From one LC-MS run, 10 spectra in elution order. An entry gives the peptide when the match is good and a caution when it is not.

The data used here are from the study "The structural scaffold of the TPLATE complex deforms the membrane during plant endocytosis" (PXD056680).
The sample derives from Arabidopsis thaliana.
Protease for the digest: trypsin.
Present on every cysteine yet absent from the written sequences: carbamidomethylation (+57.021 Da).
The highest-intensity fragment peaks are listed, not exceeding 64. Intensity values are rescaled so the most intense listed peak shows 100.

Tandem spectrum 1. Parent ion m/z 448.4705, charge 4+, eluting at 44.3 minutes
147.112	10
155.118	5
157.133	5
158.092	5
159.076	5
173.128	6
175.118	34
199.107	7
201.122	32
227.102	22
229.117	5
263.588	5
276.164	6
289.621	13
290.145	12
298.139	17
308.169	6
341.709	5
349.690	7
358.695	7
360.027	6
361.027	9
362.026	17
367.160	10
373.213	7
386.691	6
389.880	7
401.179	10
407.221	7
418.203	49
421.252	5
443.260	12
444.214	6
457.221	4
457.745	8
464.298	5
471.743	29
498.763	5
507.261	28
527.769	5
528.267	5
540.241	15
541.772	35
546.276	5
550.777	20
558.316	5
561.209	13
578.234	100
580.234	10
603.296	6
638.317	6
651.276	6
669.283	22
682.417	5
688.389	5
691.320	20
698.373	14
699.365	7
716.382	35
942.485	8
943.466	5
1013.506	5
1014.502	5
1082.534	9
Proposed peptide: LGHIHSAPEASLCQDR
Probability correct: 99%
Interpreted peaks: y1 175.118, y2 290.145, y3 418.203, y4 578.234, y4^2+ 289.621, y5 691.320, b3 308.169, b4 421.252, b5 558.316, b7 716.382, b7^2+ 358.695, b8^2+ 407.221, b9 942.485, b9^2+ 471.743, b10 1013.506, b10^2+ 507.261, b11^2+ 550.777, y1-NH3 158.092, y3-NH3 401.179, y4-NH3 561.209, b7-H2O 698.373, b7-H2O^2+ 349.690, b11-H2O 1082.534, b11-H2O^2+ 541.772, a7 688.389, p-NH3^4+ 444.214, internal-SA 159.076, internal-SL-CO 173.128, internal-PE-CO 199.107, internal-SL 201.122, internal-PE 227.102, internal-APE 298.139, b10 isotope 1014.502

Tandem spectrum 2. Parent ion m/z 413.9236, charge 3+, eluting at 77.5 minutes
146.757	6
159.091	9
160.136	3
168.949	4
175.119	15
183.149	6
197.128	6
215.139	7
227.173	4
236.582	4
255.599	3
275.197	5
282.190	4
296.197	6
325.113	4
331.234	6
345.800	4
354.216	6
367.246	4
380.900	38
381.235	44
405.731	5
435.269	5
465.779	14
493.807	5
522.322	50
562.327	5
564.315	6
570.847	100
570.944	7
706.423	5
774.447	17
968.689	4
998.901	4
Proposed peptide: VPLRPIEFIR
Probability correct: 99%
Interpreted peaks: y1 175.119, y3 435.269, y4 564.315, y6 774.447, y7^2+ 465.779, y8^2+ 522.322, y9^2+ 570.847, y9^3+ 380.900, b2 197.128, b5^2+ 282.190, y9-NH3^2+ 562.327, internal-PLR 367.246, internal-PLRPIE 706.423, y9^3+ isotope 381.235

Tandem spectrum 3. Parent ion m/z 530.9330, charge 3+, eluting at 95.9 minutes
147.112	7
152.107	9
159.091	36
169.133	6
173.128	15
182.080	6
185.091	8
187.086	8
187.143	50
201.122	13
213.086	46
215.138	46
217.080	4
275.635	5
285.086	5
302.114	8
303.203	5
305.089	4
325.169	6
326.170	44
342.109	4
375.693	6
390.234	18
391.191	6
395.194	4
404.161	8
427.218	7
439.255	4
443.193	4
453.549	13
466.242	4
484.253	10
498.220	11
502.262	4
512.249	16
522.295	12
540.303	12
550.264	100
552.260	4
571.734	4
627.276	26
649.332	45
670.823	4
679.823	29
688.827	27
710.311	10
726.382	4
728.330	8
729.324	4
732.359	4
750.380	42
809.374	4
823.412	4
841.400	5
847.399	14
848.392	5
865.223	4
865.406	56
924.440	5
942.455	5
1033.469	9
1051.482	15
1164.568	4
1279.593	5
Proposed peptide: LTPDLWDTVCSGVK
Probability correct: 99%
Interpreted peaks: y1 147.112, y3 303.203, y3^2+ 152.107, y4 390.234, y5 550.264, y5^2+ 275.635, y6 649.332, y6^2+ 325.169, y7 750.380, y7^2+ 375.693, y8 865.406, y9 1051.482, y10 1164.568, y11 1279.593, y12^2+ 688.827, b2 215.138, b4 427.218, b5 540.303, b6 726.382, b7 841.400, b8 942.455, y8-H2O 847.399, y9-H2O 1033.469, y12-H2O^2+ 679.823, b5-H2O 522.295, b8-H2O 924.440, a2 187.143, internal-TV-CO 173.128, internal-PD-CO 185.091, internal-TV 201.122, internal-PD 213.086, internal-DT 217.080, internal-WD 302.114, internal-CSG 305.089, internal-PDL 326.170, internal-VCSG 404.161, internal-PDLW 512.249, internal-PDLWD 627.276, immonium W 159.091

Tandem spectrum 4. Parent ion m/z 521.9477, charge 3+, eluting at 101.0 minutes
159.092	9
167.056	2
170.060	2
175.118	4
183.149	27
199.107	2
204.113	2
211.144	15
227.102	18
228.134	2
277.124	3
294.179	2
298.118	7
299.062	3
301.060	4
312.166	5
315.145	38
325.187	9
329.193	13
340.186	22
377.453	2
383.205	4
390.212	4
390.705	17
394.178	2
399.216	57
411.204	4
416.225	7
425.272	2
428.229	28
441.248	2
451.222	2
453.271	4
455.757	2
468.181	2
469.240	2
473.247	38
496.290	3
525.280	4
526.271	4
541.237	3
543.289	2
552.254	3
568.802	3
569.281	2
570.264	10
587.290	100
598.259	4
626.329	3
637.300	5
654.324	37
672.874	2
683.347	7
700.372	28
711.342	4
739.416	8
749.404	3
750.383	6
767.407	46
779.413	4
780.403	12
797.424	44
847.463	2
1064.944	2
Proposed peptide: WQIPEIPLNGSPGR
Probability correct: 99%
Interpreted peaks: y1 175.118, y3 329.193, y4 416.225, y5 473.247, y6 587.290, y7 700.372, y8 797.424, y8^2+ 399.216, y9^2+ 455.757, y11^2+ 568.802, b2 315.145, b3 428.229, b4 525.280, b5 654.324, b6 767.407, y3-NH3 312.166, y6-H2O 569.281, y6-NH3 570.264, y7-NH3 683.347, y8-H2O 779.413, y8-NH3 780.403, y8-H2O^2+ 390.212, y8-NH3^2+ 390.705, b2-NH3 298.118, b3-NH3 411.204, b5-NH3 637.300, b6-H2O 749.404, b6-NH3 750.383, a5 626.329, a6 739.416, internal-IP-CO 183.149, internal-PE-CO 199.107, internal-IP 211.144, internal-PE 227.102, internal-LN 228.134, internal-PLN 325.187, internal-IPE 340.186, internal-IPEI 453.271, internal-PLNGS 469.240, immonium W 159.092

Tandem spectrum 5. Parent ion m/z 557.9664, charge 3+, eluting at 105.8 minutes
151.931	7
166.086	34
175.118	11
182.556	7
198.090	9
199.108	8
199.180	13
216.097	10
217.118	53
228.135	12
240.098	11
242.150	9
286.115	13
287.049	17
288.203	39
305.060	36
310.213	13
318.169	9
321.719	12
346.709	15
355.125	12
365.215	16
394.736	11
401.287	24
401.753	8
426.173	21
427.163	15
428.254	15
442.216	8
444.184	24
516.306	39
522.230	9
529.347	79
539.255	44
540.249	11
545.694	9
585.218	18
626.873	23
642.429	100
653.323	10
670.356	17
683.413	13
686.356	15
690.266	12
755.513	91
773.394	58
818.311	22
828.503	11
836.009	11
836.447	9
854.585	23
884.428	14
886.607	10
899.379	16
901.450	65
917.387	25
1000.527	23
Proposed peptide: EQDETSQVLIQILR
Probability correct: 99%
Interpreted peaks: y1 175.118, y2 288.203, y3 401.287, y4 529.347, y5 642.429, y5^2+ 321.719, y6 755.513, y7 854.585, b6 690.266, b7 818.311, b8 917.387, b2-H2O 240.098, b3-H2O 355.125, b5-H2O 585.218, b8-H2O 899.379, p^2+ 836.447, internal-SQVL 428.254

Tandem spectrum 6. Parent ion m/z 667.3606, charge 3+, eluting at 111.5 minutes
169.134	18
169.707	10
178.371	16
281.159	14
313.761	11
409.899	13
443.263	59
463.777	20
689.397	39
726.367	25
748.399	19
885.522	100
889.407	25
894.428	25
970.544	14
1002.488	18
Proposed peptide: EFPVTEDALLPVGTSLGVR
Probability correct: 60%
Interpreted peaks: y7 689.397, y9 885.522, y9^2+ 443.263, b8 889.407, b9 1002.488

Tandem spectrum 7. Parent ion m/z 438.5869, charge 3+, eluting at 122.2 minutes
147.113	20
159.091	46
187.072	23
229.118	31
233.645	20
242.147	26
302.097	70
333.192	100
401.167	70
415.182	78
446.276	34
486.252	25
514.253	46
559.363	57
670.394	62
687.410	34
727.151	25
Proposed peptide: IDADVLQLLWK
Probability correct: 99%
Interpreted peaks: y1 147.113, y2 333.192, y3 446.276, y4 559.363, b2 229.118, b4 415.182, b5 514.253, y5-NH3 670.394, internal-DA 187.072, internal-DAD 302.097, internal-DADV 401.167, immonium W 159.091

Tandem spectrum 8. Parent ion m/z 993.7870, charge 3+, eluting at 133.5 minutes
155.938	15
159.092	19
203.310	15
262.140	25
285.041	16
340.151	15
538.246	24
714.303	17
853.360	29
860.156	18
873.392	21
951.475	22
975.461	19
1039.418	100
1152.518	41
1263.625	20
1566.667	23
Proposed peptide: VEDSIEEAIQWLDGNQLGEADEFEDK
Probability correct: 90%
Interpreted peaks: y2 262.140, y4 538.246, y7 853.360, y9 1039.418, y10 1152.518, y14 1566.667, b8 873.392, immonium W 159.092

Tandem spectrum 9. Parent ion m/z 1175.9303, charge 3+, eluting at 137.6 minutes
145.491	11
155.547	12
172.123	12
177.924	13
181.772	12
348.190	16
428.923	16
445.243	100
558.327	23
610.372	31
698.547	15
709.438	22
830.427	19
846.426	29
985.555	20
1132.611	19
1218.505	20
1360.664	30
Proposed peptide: HLFLVVFEFSGATNEVVLYWENTGSQLPNSK
Probability correct: 90%
Interpreted peaks: y3 348.190, y4 445.243, y5 558.327, y8 830.427, y12 1360.664, b5 610.372, b6 709.438, b8 985.555, b9 1132.611, b15^2+ 846.426

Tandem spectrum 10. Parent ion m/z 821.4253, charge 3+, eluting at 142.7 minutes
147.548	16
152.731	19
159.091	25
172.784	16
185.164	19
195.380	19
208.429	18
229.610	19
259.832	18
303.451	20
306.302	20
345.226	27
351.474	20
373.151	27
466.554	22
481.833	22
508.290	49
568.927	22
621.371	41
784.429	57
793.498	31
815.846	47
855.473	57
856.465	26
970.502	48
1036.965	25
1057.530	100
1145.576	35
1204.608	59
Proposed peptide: VLQVWADWFLFSDAYIYGLR
Probability correct: 90%
Interpreted peaks: y3 345.226, y4 508.290, y5 621.371, y6 784.429, y7 855.473, y8 970.502, y9 1057.530, y10 1204.608, b9 1145.576, a2 185.164, internal-WAD 373.151, immonium W 159.091